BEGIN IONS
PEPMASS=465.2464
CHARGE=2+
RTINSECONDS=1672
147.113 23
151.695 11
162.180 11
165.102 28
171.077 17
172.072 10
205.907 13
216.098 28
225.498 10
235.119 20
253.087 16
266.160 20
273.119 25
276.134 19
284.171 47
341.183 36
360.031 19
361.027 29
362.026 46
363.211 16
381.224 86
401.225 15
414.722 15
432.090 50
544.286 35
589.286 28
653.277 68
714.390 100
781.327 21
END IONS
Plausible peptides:
#1 TNGIYPHK - 0.99
PTMs: none
Molecular formula: C42H64N12O12
Calculated monoisotopic mass: 928.4767 Da
Bond coverage: 7 of 7
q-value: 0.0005
From protein: Large ribosomal subunit protein eL6 (RPL6, Q02878)
Location: 278-285
Taxon: Homo sapiens
Specificity: one end was not made by the enzyme
Residues the ladder does not order: none
What each peak is:
y1	147.113
internal-NG	172.072
b2	216.098
internal-PH	235.119
y2-H2O	266.160
b3	273.119
y2	284.171
y3-H2O	363.211
y3	381.224
y7 2+	414.722
y4	544.286
y6	714.390

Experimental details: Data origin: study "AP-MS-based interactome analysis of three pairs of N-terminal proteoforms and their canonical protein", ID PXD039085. Species of origin: Homo sapiens. Proteins were cut into peptides with trypsin. Mass spectrometer: Q Exactive HF. Fragmentation method: HCD.